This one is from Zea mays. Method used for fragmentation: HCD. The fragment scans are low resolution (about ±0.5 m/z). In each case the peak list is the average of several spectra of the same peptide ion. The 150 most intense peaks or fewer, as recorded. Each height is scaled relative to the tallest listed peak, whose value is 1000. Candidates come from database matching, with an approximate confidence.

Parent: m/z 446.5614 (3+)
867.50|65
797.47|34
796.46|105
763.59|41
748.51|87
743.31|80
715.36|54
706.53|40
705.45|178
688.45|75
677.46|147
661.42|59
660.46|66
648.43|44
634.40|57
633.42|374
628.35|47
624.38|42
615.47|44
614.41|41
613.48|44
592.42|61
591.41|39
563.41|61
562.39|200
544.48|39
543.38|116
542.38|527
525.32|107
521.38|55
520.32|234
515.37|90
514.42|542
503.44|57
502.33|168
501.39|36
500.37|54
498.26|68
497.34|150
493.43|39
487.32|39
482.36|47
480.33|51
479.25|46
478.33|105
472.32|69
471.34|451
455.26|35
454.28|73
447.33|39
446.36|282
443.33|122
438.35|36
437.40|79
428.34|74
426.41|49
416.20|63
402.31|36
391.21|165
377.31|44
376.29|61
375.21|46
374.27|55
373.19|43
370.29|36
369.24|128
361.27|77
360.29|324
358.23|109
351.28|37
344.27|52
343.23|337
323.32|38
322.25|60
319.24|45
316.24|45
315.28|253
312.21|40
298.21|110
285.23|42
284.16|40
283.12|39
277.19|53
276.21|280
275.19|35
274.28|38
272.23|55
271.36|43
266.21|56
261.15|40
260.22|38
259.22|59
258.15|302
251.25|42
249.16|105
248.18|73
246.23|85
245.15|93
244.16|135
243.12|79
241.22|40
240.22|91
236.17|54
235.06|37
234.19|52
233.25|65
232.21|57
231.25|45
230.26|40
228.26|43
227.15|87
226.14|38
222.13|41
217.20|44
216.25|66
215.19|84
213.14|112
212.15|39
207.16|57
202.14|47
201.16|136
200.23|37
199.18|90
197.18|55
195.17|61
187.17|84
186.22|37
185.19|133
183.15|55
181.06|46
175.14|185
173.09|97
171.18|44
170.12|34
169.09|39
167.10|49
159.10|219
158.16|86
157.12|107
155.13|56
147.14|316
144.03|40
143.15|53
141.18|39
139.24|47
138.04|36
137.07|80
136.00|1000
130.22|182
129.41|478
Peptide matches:
- RSVQAYLEDEK (confident)
Modifications: none
Elemental formula: C57H92N16O21
Cleavages seen: 9 of 10
Fragment matches: 136.00 immonium Y | 147.14 y1 | 227.15 b2-NH3 | 244.16 b2 | 276.21 y2 | 315.28 a3 | 343.23 b3 | 391.21 y3 | 443.33 a4 | 471.34 b4 | 472.32 b4 M+1 | 520.32 y4 | 521.38 y4 M+1 | 542.38 b5 | 543.38 b5 M+1 | 633.42 y5 | 634.40 y5 M+1 | 705.45 b6 | 706.53 b6 M+1 | 796.46 y6 | 797.47 y6 M+1 | 867.50 y7